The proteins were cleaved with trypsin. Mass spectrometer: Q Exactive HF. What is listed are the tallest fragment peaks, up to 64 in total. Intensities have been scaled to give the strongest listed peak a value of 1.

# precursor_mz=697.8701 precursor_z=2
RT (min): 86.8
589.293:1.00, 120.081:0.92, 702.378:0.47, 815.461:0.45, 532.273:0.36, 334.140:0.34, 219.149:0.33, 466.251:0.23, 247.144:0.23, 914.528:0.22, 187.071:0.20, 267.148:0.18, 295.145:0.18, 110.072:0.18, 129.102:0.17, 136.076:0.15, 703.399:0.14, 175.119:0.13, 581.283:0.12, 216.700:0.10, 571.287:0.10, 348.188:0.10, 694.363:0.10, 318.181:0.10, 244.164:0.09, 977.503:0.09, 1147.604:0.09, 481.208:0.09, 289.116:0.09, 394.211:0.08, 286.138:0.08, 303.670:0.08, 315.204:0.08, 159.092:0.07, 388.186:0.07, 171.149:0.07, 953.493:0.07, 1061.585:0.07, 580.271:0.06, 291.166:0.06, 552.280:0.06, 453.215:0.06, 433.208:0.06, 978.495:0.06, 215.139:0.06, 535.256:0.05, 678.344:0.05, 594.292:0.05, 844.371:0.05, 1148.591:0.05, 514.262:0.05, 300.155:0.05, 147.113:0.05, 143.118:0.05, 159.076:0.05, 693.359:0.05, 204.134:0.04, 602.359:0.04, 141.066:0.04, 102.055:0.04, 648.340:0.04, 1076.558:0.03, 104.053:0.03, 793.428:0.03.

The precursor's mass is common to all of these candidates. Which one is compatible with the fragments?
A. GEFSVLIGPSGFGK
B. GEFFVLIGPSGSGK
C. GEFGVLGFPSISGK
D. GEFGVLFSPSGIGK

Final answer: B, GEFFVLIGPSGSGK.

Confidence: very high, 99%
Fragment ions: 102.055 immonium E; 120.081 immonium F; 129.102 y1-H2O; 147.113 y1; 159.076 a2; 187.071 b2; 204.134 y2; 219.149 int FV-CO; 247.144 int FV; 267.148 int FF-CO; 289.116 int SGSG; 291.166 y3; 295.145 int FF; 334.140 b3; 348.188 y4; 394.211 int FFV; 453.215 a4; 481.208 b4; 514.262 y6-H2O; 532.273 y6; 552.280 a5; 571.287 y7-H2O; 580.271 b5; 589.293 y7; 693.359 b6; 702.378 y8; 815.461 y9; 914.528 y10